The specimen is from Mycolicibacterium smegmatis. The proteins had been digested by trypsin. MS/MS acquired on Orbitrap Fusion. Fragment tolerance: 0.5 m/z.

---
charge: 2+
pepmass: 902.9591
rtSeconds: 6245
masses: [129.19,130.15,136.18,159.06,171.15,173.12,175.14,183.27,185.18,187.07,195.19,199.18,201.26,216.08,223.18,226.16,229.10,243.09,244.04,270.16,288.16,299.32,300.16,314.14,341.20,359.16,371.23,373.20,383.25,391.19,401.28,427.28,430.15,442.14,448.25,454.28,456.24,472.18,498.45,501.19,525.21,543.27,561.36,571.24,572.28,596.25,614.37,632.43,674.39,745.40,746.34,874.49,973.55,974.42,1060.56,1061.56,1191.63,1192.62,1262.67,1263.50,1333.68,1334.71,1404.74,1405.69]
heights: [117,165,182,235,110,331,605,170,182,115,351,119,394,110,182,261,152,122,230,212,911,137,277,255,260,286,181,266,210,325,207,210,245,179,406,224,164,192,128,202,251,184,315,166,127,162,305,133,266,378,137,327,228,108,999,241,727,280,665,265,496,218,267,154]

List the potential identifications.
1) TADIAAAMSVEALLGTDR [0.99]

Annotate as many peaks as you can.
b2 = 173.12 | y1 = 175.14 | b3-H2O = 270.16 | b3 = 288.16 | a4 or y3-H2O = 373.20 | b4-H2O = 383.25 | y3 = 391.19 | b4 = 401.28 | y4-H2O = 430.15 | y4 = 448.25 | b5-H2O = 454.28 | b5 = 472.18 | b6-H2O = 525.21 | b6 = 543.27 | y5 = 561.36 | b7-H2O or y11^2+ = 596.25 | b7 = 614.37 | y6 = 674.39 | b8 or y7 = 745.40 | y8 = 874.49 | y9 = 973.55 | y9 isotope = 974.42 | y10 = 1060.56 | y10 isotope = 1061.56 | y11 = 1191.63 | y11 isotope = 1192.62 | y12 = 1262.67 | y12 isotope = 1263.50 | y13 = 1333.68 | y13 isotope = 1334.71 | y14 = 1404.74 | y14 isotope = 1405.69

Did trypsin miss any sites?
No site was missed.

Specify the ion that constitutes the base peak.
m/z 1060.56: y10, the last 10 residues (SVEALLGTDR), charge 1+.

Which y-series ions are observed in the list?
y1, y3, y4, y5, y6, y8, y9, y10, y11, y12, y13 and y14.

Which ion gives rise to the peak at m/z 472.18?
mz=472.18; ion=b5; description=the first 5 residues (TADIA), charge 1+